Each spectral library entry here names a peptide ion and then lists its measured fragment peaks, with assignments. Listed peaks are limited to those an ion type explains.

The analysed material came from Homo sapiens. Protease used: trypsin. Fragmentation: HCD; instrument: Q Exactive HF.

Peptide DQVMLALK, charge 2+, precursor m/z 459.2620
pic 72.081 intensité 689 imm. V
pic 84.045 intensité 93 imm. Q-NH3
pic 84.081 intensité 164 imm. K-NH3
pic 86.097 intensité 999 imm. L/I
pic 88.040 intensité 97 a1
pic 101.071 intensité 65 imm. Q
pic 104.053 intensité 41 imm. M
pic 129.102 intensité 178 y1-H2O
pic 130.086 intensité 67 y1-NH3
pic 147.113 intensité 133 y1
pic 157.134 intensité 36 internal LA-CO
pic 185.129 intensité 31 internal LA
pic 226.082 intensité 25 b2-H2O
pic 227.066 intensité 40 b2-NH3
pic 244.093 intensité 118 b2
pic 260.197 intensité 47 y2
pic 316.169 intensité 33 internal MLA
pic 331.235 intensité 55 y3
pic 444.319 intensité 33 y4
pic 575.360 intensité 66 y5
pic 674.429 intensité 68 y6
Estimated probability: 0.99

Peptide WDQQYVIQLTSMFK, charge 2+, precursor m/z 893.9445
pic 129.103 intensité 188 y1-H2O
pic 136.076 intensité 999 imm. Y
pic 159.092 intensité 370 imm. W
pic 302.114 intensité 128 b2
pic 430.172 intensité 124 b3
pic 512.253 intensité 163 y4
pic 541.204 intensité 116 b4-NH3
pic 613.303 intensité 221 y5
pic 726.386 intensité 184 y6
pic 837.419 intensité 131 y7-NH3
pic 854.446 intensité 237 y7
pic 967.530 intensité 491 y8
pic 1066.596 intensité 346 y9
pic 1229.658 intensité 303 y10
pic 1357.705 intensité 133 y11
Estimated probability: 0.99